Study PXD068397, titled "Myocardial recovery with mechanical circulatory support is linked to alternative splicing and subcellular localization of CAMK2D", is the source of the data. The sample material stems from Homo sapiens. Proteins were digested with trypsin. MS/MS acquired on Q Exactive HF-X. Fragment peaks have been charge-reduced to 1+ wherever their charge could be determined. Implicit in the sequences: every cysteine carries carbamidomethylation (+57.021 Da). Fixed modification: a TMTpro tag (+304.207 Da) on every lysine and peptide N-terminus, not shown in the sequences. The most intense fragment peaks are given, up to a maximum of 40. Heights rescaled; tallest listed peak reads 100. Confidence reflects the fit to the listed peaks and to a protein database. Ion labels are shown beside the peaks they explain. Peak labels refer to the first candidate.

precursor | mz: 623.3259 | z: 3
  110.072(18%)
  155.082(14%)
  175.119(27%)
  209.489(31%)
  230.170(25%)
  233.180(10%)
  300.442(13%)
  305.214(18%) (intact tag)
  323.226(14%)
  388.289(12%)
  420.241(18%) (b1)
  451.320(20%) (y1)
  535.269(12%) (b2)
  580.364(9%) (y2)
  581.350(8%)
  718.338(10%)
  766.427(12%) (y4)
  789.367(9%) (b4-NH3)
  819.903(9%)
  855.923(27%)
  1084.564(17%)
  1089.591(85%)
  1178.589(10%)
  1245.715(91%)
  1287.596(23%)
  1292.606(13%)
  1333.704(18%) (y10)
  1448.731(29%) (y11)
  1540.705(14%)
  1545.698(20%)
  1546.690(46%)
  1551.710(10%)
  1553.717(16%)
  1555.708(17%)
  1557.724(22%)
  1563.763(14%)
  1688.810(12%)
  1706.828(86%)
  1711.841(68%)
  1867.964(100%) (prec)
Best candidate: DDRDAAGPGEEK
Reliability: highly likely, 90%
Molecular formula: C65[13C]14H128N18[15N]4O29
Calculated mass: 1866.9569 Da
Backbone bonds with an ion: 5 of 11
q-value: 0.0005
Precursor neutral mass: 1866.956 Da